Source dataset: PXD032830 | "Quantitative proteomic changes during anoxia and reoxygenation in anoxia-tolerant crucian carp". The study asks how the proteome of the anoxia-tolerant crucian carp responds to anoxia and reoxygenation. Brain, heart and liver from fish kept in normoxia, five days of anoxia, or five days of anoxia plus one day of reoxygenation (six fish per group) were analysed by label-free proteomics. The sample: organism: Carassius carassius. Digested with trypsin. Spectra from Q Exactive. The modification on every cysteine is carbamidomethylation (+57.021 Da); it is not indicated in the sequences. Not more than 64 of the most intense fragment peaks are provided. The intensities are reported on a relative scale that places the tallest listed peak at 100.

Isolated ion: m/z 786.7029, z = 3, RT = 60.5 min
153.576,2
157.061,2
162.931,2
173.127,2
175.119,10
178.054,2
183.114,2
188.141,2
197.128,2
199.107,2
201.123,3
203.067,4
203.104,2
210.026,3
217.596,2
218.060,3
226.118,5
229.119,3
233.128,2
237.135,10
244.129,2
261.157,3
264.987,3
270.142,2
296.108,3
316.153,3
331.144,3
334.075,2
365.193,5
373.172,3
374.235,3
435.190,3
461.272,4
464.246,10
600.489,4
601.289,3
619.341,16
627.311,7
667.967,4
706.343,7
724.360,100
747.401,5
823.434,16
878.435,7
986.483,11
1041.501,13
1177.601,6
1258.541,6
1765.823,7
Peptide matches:
1. VHQFNNSGTLNCYVPYSTTR (confidence 90%)
Error: +0.4 ppm | Matched intensity: 53% | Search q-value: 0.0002 | Stretches of unproven order: V1-H2, F4-C12, S17-T19
Peaks accounted for: 175.119 [y1] | 197.128 [internal VP] | 203.104 [internal TT] | 237.135 [b2] | 365.193 [b3] | 464.246 [y4] | 627.311 [y5] | 724.360 [y6] | 823.434 [y7] | 986.483 [y8]